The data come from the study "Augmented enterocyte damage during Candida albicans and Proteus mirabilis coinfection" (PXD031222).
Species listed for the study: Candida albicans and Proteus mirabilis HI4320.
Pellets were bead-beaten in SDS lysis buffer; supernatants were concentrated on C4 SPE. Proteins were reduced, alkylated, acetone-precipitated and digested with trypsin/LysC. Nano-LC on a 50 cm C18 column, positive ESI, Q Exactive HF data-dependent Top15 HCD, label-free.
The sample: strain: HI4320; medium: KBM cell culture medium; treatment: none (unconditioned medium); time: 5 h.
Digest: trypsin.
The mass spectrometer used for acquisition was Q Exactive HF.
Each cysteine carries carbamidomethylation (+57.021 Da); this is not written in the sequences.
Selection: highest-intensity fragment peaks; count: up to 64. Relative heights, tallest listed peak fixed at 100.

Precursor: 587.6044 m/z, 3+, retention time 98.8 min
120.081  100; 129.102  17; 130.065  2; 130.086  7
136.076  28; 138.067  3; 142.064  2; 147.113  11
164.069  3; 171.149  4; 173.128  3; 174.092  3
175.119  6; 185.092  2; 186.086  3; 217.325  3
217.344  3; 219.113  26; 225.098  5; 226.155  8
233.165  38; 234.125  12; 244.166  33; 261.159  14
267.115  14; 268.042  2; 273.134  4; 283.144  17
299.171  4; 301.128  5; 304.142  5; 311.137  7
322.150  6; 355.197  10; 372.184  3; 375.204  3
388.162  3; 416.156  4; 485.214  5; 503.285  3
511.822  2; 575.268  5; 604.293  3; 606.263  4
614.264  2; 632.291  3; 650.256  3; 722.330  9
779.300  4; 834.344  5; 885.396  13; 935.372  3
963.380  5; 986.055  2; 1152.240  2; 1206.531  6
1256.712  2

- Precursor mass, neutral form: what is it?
  First m/z − 1.00728, then × 3: 1759.791 Da.

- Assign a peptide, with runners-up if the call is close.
  LFYMPSHYFSDEPK [99%]

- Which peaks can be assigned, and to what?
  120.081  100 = F immonium; 129.102  17 = y(1)-H2O; 130.065  2 = unassigned; 130.086  7 = y(1)-NH3
136.076  28 = Y immonium; 138.067  3 = unassigned; 142.064  2 = unassigned; 147.113  11 = y(1)
164.069  3 = unassigned; 171.149  4 = unassigned; 173.128  3 = unassigned; 174.092  3 = unassigned
175.119  6 = unassigned; 185.092  2 = int PS; 186.086  3 = unassigned; 217.325  3 = unassigned
217.344  3 = unassigned; 219.113  26 = unassigned; 225.098  5 = int SH; 226.155  8 = y(2)-H2O
233.165  38 = a(2); 234.125  12 = unassigned; 244.166  33 = y(2); 261.159  14 = b(2)
267.115  14 = unassigned; 268.042  2 = unassigned; 273.134  4 = int HY-CO; 283.144  17 = int FY-CO
299.171  4 = unassigned; 301.128  5 = int HY; 304.142  5 = int PSH-H2O; 311.137  7 = int FY
322.150  6 = int PSH; 355.197  10 = y(3)-H2O; 372.184  3 = unassigned; 375.204  3 = unassigned
388.162  3 = int SHY; 416.156  4 = unassigned; 485.214  5 = int PSHY; 503.285  3 = unassigned
511.822  2 = unassigned; 575.268  5 = y(5); 604.293  3 = unassigned; 606.263  4 = unassigned
614.264  2 = unassigned; 632.291  3 = unassigned; 650.256  3 = unassigned; 722.330  9 = y(6)
779.300  4 = unassigned; 834.344  5 = unassigned; 885.396  13 = y(7); 935.372  3 = unassigned
963.380  5 = unassigned; 986.055  2 = unassigned; 1152.240  2 = unassigned; 1206.531  6 = y(10)
1256.712  2 = unassigned

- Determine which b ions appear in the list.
  b2.

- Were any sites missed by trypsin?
  It has none.

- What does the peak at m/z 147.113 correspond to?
  The ion at m/z 147.113 is y(1), corresponding to the last residue (K), charge 1+.

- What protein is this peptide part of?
  Protease 3 (ptrA, B4F2F8, Proteus mirabilis), residues 535 to 548.